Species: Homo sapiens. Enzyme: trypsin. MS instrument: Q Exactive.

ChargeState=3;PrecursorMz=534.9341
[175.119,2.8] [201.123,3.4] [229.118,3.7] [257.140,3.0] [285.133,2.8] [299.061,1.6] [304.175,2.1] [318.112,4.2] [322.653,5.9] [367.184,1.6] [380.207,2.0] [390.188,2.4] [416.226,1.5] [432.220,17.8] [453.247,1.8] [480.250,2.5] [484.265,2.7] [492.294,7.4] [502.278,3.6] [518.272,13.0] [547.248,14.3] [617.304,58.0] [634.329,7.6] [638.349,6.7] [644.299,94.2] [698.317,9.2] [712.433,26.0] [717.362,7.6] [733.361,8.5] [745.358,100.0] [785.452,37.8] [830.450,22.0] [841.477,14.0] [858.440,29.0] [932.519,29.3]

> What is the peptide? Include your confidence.
RFPTDQLTPDQER
ID confidence: confident, 99%
Could also be: none found

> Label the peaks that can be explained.
175.12 y1 | 304.18 b2 | 322.65 y5^2 | 432.22 y3 | 480.25 b8^2 | 484.27 b4-H2O | 502.28 b4 | 547.25 y4 | 617.30 b5 | 644.30 y5 | 717.36 a6 | 745.36 b6 | 830.45 a7 | 858.44 b7